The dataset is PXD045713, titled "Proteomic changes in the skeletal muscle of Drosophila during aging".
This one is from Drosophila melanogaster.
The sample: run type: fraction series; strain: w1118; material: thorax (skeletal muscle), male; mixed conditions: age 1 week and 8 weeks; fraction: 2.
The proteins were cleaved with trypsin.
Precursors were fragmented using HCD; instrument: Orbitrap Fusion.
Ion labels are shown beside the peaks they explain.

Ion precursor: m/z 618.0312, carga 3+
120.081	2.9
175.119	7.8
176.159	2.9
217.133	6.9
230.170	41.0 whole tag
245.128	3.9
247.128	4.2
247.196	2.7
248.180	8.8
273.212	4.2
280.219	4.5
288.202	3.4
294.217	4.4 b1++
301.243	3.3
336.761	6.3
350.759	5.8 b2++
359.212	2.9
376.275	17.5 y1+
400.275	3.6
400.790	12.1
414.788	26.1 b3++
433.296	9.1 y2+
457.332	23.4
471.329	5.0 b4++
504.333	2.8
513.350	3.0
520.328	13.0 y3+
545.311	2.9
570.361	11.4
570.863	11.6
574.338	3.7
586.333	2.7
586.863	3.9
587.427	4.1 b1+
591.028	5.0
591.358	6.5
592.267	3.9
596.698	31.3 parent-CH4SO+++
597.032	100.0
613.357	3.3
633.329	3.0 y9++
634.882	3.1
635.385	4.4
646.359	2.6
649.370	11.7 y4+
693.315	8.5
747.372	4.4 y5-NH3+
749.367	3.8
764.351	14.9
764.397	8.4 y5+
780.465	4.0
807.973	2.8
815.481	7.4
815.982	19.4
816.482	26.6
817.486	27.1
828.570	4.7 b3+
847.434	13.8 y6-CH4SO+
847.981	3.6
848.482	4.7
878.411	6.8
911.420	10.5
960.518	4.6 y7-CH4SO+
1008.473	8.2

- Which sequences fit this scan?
  [TMT6plex]-K[TMT6plex]LQIM[Oxidation]DESGK[TMT6plex]
Confidence: almost certain